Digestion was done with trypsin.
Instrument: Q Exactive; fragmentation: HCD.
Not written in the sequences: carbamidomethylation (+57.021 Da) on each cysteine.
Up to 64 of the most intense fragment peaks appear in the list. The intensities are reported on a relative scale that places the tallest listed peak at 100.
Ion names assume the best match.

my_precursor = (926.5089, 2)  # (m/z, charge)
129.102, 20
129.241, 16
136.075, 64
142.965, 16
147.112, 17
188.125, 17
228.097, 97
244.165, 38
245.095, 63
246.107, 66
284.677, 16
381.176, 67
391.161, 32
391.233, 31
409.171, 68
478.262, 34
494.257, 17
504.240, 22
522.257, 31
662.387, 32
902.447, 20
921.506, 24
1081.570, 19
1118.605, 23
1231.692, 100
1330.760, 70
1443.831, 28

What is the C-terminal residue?
K (lysine).

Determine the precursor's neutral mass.
The neutral mass is 1851.003 Da, from (m/z − 1.00728) × 2.

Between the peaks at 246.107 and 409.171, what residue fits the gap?
A residue mass of 163.063, that of tyrosine (Y), matches the observed gap of 163.064.

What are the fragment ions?
129.102 is y1-H2O; 136.075 is imm(Y); 147.112 is y1; 228.097 is b3-H2O; 244.165 is y2; 246.107 is b3; 381.176 is a4; 391.161 is b4-H2O; 391.233 is y3; 409.171 is b4; 478.262 is y4; 494.257 is a5; 504.240 is b5-H2O; 522.257 is b5; 662.387 is y6; 1118.605 is y10; 1231.692 is y11; 1330.760 is y12; 1443.831 is y13

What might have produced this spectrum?
SSAYIVLDDLIALSFPK (prob. 0.99)

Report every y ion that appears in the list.
y1, y2, y3, y4, y6, y10, y11, y12 and y13.